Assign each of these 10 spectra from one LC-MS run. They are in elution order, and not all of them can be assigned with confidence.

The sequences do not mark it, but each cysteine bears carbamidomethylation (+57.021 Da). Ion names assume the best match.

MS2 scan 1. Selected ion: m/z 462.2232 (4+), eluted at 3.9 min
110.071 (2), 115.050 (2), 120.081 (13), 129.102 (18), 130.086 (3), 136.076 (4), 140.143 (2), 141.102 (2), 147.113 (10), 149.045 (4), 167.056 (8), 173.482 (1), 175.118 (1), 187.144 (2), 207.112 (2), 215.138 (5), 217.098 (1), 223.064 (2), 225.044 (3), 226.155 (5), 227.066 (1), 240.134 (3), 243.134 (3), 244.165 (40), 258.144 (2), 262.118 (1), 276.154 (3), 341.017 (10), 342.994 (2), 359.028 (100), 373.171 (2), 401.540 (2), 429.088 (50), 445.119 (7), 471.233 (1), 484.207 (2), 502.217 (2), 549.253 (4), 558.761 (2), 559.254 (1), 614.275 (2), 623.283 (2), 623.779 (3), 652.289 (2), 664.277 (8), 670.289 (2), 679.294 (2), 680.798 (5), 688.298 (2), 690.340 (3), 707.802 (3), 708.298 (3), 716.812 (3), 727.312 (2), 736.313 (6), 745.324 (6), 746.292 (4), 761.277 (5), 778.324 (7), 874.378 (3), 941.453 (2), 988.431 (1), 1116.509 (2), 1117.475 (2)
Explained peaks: 129.102 y1-H2O, 130.086 y1-NH3, 147.113 y1, 215.138 a2, 226.155 y2-H2O, 243.134 b2, 244.165 y2, 558.761 b9++, 1116.509 b9
Call: IEDEKKDEEK[GG]EDPK [85%]
Formula: C76H124N20O33
Mass error: -0.1 ppm
Bond coverage: 4 of 13
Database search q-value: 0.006
Neutral mass: 1844.864 Da
Residues whose order the peaks leave open: I1-E2, D3-E9, K10-D12

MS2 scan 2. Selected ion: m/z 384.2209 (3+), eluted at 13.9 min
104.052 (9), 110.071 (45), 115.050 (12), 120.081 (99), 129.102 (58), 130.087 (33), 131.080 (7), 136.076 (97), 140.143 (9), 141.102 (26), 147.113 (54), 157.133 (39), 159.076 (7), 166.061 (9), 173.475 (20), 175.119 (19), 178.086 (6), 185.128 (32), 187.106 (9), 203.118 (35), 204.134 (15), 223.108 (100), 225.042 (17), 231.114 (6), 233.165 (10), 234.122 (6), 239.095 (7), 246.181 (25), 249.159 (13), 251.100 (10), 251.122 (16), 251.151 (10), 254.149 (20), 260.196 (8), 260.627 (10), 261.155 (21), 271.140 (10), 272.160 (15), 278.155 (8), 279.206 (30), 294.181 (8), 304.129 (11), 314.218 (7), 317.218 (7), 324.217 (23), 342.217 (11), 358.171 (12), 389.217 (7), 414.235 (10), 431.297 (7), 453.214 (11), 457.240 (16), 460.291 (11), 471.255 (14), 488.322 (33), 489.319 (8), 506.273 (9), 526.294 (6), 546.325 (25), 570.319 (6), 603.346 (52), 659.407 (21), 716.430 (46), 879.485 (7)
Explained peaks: 129.102 y1-H2O, 130.087 y1-NH3, 136.076 immonium Y, 147.113 y1, 157.133 a2, 185.128 b2, 246.181 y2, 254.149 b3-H2O, 272.160 b3, 457.240 int DK[GG]V, 471.255 int LDK[GG], 488.322 y3, 603.346 y4, 716.430 y5, 879.485 y6
Call: LASYLDK[GG]VK [99%]
Formula: C52H87N13O16
Mass error: +1.3 ppm
Bond coverage: 7 of 8
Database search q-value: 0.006
Neutral mass: 1149.641 Da
Residues whose order the peaks leave open: L1-A2

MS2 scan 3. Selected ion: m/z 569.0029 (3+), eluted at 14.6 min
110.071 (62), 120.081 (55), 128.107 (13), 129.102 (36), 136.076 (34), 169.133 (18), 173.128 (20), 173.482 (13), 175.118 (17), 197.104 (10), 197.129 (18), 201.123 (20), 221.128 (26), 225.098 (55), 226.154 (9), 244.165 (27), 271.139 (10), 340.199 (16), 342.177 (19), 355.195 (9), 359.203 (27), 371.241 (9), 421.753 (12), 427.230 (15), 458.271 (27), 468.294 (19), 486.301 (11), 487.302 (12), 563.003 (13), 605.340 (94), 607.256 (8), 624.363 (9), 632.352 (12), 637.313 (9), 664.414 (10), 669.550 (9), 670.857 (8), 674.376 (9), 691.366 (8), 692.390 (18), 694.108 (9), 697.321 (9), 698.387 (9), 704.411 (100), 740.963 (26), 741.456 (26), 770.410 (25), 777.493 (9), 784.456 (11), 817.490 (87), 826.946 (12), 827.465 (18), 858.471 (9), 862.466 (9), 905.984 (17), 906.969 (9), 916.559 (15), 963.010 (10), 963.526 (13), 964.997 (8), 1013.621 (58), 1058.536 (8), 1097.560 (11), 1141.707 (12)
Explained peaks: 110.071 immonium H, 120.081 immonium F, 169.133 int PV-CO, 175.118 y1, 197.104 a2, 197.129 int PV, 221.128 y4-NH3++, 225.098 b2, 226.154 int KP, 340.199 int PK[GG], 342.177 y3-NH3, 359.203 y3, 371.241 int K[GG]K, 427.230 int SPK[GG], 458.271 y4, 468.294 int PK[GG]K, 563.003 prec-H2O+++, 605.340 y5, 624.363 b10++, 664.414 int PK[GG]KPV, 674.376 b5-H2O, 692.390 b5, 704.411 y6, 740.963 y12++, 777.493 int PK[GG]KPVI, 784.456 y13++, 817.490 y7, 916.559 y8, 1013.621 y9, 1141.707 y10
Call: HSPK[GG]KPVIVFVPSR [75%]; HSPKK[GG]PVIVFVPSR [25%]
The fragments leave the site open.
Neutral mass: 1703.987 Da

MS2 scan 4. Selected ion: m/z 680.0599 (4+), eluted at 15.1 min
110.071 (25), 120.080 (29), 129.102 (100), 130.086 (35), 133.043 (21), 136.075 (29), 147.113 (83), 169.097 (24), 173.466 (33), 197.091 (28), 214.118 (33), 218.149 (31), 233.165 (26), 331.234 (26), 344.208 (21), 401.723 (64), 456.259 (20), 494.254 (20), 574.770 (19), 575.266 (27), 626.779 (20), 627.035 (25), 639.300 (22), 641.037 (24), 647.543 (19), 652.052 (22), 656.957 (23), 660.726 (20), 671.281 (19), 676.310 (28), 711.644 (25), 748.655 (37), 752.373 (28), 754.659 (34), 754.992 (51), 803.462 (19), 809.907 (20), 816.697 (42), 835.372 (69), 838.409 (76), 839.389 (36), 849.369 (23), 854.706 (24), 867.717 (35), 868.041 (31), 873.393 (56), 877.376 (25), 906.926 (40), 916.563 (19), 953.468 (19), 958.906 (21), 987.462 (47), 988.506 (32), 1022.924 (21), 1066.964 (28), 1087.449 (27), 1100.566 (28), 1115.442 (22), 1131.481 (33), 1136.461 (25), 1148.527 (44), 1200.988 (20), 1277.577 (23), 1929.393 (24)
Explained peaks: 110.071 immonium H, 129.102 y1-H2O, 130.086 y1-NH3, 133.043 immonium C(cam), 147.113 y1, 197.091 b2-NH3, 214.118 b2, 218.149 y2, 331.234 y3, 344.208 y6++, 401.723 y7++, 456.259 b3, 574.770 y10++, 626.779 y20++++, 627.035 y20++++ isotope, 639.300 y11++, 711.644 y18+++, 752.373 y13++, 754.659 y19+++, 754.992 y19+++ isotope, 809.907 y14++, 835.372 y20+++, 838.409 y15++, 873.393 y21+++, 906.926 y16++, 988.506 y9, 1066.964 y18++, 1131.481 y19++, 1148.527 y10, 1277.577 y11
Call: VNK[GG]ECCHGDLLECADDRAELAK [99%]
Formula: C108H177N35O41S3
Mass error: +3.7 ppm
Bond coverage: 16 of 21
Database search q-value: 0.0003
Neutral mass: 2716.210 Da
Residues whose order the peaks leave open: A14-D15, R17-E19

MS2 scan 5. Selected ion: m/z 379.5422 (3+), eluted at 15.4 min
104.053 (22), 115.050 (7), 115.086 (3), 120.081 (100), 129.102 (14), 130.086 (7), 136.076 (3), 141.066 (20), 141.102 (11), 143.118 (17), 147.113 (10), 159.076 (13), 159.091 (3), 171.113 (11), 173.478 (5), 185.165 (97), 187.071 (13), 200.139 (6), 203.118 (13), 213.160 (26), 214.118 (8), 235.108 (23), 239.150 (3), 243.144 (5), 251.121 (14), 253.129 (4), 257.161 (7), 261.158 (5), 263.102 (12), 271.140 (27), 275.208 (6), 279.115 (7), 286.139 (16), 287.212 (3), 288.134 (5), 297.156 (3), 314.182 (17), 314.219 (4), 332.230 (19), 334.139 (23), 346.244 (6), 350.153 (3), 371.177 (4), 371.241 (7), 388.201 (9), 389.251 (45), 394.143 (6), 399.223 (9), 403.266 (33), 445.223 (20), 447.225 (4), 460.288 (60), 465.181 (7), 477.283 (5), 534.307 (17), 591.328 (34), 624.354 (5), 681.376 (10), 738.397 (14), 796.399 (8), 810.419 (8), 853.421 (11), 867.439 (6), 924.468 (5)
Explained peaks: 104.053 immonium M, 120.081 immonium F, 129.102 y1-H2O, 130.086 y1-NH3, 143.118 int VA-CO, 147.113 y1, 159.076 int AD-CO, 171.113 int VA, 185.165 a2, 187.071 int AD, 213.160 b2, 235.108 int DF-CO, 251.121 int FM-CO, 263.102 int DF, 279.115 int FM, 286.139 int VAD, 314.182 int AK[GG], 334.139 int ADF, 350.153 int FMA, 371.241 y2-H2O, 389.251 y2, 394.143 int DFM, 399.223 b4, 445.223 int MAK[GG], 460.288 y3, 465.181 int ADFM, 591.328 y4, 738.397 y5, 853.421 y6, 924.468 y7
Call: LVADFMAK[GG]K [99%]
Formula: C51H85N13O14S
Mass error: -1.0 ppm
Bond coverage: 7 of 8
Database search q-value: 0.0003
Neutral mass: 1135.605 Da
Residues whose order the peaks leave open: L1-V2

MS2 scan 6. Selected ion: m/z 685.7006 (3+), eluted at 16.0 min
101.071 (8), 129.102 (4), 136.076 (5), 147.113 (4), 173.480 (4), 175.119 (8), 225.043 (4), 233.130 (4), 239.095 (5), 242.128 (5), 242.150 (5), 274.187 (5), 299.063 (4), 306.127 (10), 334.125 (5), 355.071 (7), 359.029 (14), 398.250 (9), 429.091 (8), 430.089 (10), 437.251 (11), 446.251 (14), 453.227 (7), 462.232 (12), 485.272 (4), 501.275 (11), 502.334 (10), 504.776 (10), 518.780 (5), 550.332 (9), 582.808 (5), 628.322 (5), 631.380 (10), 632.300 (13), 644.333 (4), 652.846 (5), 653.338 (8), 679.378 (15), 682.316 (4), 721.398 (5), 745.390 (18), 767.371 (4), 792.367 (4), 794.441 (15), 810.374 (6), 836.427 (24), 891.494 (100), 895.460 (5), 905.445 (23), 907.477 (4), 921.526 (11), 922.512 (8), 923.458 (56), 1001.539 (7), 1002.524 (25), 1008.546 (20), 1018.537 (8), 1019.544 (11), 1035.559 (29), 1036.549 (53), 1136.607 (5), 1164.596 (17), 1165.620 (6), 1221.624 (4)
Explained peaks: 101.071 immonium Q, 129.102 y1-H2O, 136.076 immonium Y, 147.113 y1, 242.150 b2, 398.250 b3, 446.251 y6++, 453.227 b8-H2O++, 462.232 b8++, 485.272 int EK[GG]I, 501.275 y7-H2O++, 502.334 y3, 518.780 b9++, 582.808 b10++, 631.380 y4, 632.300 int PYEK[GG], 721.398 b6, 745.390 int PYEK[GG]I, 794.441 y5, 836.427 b7, 891.494 y6, 895.460 a8, 905.445 b8-H2O, 907.477 y14++, 923.458 b8, 1001.539 y7-H2O, 1002.524 y7-NH3, 1008.546 a9, 1018.537 b9-H2O, 1019.544 y7, 1036.549 b9, 1136.607 a10, 1164.596 b10
Call: IQRPPEDSIQPYEK[GG]IK [99%]
Formula: C91H147N25O29
Mass error: +0.2 ppm
Bond coverage: 11 of 15
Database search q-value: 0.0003
Neutral mass: 2054.080 Da
Residues whose order the peaks leave open: I1-Q2, P4-E6, K14-I15

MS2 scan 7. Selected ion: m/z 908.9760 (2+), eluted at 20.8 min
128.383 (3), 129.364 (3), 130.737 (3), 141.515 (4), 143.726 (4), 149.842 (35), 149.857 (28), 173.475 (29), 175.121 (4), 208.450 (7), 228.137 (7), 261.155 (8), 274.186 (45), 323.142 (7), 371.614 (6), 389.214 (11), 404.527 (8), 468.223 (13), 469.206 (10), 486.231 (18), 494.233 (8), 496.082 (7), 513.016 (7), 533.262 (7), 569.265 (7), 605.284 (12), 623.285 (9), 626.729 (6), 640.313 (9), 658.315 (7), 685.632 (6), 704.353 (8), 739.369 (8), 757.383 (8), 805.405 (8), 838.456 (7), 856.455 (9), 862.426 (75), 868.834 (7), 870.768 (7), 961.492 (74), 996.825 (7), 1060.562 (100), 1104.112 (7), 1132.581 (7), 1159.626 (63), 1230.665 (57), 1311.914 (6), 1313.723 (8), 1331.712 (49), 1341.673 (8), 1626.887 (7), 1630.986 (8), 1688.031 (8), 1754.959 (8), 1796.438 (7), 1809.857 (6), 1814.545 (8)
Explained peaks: 175.121 y1, 274.186 y2, 389.214 y3, 468.223 b3-H2O, 469.206 b3-NH3, 486.231 b3, 569.265 b4-H2O, 605.284 y5, 640.313 b5-H2O, 658.315 b5, 704.353 y6, 739.369 b6-H2O, 757.383 b6, 805.405 y7, 856.455 b7, 862.426 y8, 961.492 y9, 1060.562 y10, 1159.626 y11, 1230.665 y12, 1313.723 b12, 1331.712 y13
Call: ENK[GG]TAVVVGTVTDDVR [99%]
Formula: C75H129N23O29
Mass error: +2.6 ppm
Bond coverage: 13 of 15
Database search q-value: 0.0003
Neutral mass: 1815.937 Da
Residues whose order the peaks leave open: E1-K3

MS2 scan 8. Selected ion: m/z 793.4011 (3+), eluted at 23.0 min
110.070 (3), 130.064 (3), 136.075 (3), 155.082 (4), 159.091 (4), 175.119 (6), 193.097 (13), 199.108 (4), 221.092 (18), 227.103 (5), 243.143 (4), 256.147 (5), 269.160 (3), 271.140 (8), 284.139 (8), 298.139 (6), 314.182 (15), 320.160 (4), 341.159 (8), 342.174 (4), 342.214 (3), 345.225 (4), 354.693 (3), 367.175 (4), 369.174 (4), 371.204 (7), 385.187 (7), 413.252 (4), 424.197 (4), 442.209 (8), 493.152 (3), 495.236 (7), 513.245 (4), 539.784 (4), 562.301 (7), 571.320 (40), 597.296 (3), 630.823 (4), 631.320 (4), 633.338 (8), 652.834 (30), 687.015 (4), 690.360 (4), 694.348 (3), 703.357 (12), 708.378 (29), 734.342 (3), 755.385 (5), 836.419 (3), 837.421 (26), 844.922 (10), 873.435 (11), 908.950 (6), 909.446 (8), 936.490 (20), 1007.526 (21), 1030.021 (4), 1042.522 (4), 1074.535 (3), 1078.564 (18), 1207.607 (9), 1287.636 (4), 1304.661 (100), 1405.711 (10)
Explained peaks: 110.070 immonium H, 136.075 immonium Y, 155.082 int GP, 159.091 immonium W, 175.119 y1, 193.097 a2, 199.108 int TP, 221.092 b2, 227.103 int PE, 284.139 int PW, 298.139 int PEA, 314.182 int K[GG]A, 320.160 b3, 341.159 int GPW, 342.214 int VK[GG], 345.225 y3, 354.693 y6++, 367.175 int PWT-H2O, 369.174 int PEAA, 371.204 int K[GG]AG, 385.187 int PWT, 413.252 int VK[GG]A, 442.209 int GPWT, 539.784 y10++, 562.301 b4, 571.320 y5, 633.338 b5, 652.834 y12++, 687.015 y18+++, 690.360 b6, 694.348 y13-H2O++, 703.357 y13++, 708.378 y6, 837.421 y7, 844.922 y15++, 873.435 y16++, 908.950 y17++, 909.446 y17++ isotope, 936.490 y8, 1007.526 y9, 1030.021 y18++, 1074.535 b9, 1078.564 y10, 1207.607 y11, 1287.636 y12-NH3, 1304.661 y12, 1405.711 y13
Call: GYVK[GG]AGPWTPEAAVEHPEAVR [99%]
Formula: C107H160N30O32
Mass error: -0.0 ppm
Bond coverage: 16 of 20
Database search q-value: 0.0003
Neutral mass: 2377.181 Da
Residues whose order the peaks leave open: G1-Y2, P7-W8, P17-E18, A19-V20

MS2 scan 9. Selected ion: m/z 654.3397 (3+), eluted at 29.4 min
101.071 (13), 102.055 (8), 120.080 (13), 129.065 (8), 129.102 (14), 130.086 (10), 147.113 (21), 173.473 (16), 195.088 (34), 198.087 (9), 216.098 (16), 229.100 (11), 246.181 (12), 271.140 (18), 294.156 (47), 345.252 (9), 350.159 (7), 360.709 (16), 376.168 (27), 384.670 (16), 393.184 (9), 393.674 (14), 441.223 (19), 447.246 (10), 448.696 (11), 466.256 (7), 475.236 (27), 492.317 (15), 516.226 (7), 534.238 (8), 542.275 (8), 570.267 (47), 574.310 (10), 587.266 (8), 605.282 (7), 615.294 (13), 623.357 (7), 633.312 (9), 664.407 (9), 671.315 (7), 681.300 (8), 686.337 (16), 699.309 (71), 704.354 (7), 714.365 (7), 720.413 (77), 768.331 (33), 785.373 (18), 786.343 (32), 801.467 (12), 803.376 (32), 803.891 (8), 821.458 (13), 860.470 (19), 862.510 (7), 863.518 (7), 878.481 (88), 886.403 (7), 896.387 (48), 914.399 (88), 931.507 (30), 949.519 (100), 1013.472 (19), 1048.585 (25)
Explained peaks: 101.071 immonium Q, 102.055 immonium E, 120.080 immonium F, 129.102 y1-H2O, 130.086 y1-NH3, 147.113 y1, 664.407 y6, 801.467 y7, 803.376 y14++
Call: LK[GG]GEMMDLQHGSLFLK [90%]
Formula: C86H141N23O25S2
Mass error: +3.2 ppm
Bond coverage: 4 of 15
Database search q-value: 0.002
Neutral mass: 1959.997 Da
Residues whose order the peaks leave open: L1-K2, G3-Q9, G11-L15

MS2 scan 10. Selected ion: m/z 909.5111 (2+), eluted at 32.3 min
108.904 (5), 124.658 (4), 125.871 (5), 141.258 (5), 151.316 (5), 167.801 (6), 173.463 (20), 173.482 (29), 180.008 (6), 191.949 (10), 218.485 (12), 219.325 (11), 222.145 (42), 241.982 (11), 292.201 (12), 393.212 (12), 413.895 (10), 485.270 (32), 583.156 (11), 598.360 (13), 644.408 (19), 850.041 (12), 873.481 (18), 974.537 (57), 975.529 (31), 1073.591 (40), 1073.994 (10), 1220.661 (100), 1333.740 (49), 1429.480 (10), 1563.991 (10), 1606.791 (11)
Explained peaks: 485.270 b3, 598.360 b4, 644.408 y6, 873.481 y8, 974.537 y9, 1073.591 y10, 1220.661 y11, 1333.740 y12
Call: LEK[GG]LFVTNDAATILR [90%]
Formula: C81H136N22O25
Mass error: +1.6 ppm
Bond coverage: 6 of 14
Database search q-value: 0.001
Neutral mass: 1817.008 Da
Residues whose order the peaks leave open: L1-K3, N8-D9, A10-R15

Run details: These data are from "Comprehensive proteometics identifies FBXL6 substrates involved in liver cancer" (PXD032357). Taxonomy: Mus musculus. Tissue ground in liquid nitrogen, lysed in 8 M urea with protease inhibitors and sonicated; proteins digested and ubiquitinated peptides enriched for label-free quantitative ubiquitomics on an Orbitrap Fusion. Conditions of this sample: material: liver tissue; health: hepatocellular carcinoma. The proteins had been digested by trypsin. The peptide ions were fragmented by HCD; the mass spectrometer was Orbitrap Fusion.